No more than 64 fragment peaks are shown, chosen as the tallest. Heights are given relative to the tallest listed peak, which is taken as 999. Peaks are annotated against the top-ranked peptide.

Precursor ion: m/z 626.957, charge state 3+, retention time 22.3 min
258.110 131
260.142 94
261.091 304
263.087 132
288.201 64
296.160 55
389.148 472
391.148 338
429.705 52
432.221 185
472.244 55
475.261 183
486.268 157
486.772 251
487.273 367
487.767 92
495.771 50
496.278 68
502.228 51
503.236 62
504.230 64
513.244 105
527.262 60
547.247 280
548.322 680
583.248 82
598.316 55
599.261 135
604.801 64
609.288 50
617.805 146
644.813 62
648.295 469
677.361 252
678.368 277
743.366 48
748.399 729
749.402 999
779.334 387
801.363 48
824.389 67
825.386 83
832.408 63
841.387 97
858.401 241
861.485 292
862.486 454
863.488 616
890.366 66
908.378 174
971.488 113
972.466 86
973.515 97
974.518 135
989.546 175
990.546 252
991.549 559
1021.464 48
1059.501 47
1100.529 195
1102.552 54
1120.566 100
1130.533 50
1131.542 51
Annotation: 432.221 [y4], 547.247 [y5 +D], 648.295 [y6 +T], 779.334 [y7 +M], 908.378 [y8 +E], 1021.464 [y9 +I], 260.142 [b2 +MK], 858.401 [b8], 429.705 [b8^2], 971.488 [b9 +I], 1100.529 [b10 +E], 890.366 [y8-H2O], 502.228 [y9-H2O^2], 801.363 [y15-H2O^2], 258.110 [AEG internal]
Proposed peptide: MKPGDTIDIEMTDAEGR [99%]
Modifications: none
Calculated monoisotopic mass: 1877.8499 Da
Intensity explained: 21%
Backbone bonds with an ion: 7 of 16
Protein match: Fumarylacetoacetate hydrolase (MXAN_6349, Q1CYQ0)
Location: 296-312
Precursor neutral mass: 1877.849 Da
Peptide ends: one end was not made by the enzyme
Residues the ladder does not order: M1-K2, P3-D8, A14-R17

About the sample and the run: This one is from Myxococcus xanthus DK 1622. Conditions of this sample: strain: DK1622 background; material: cells. The digest was prepared with trypsin. Instrument and fragmentation method: Orbitrap Exploris 480, HCD.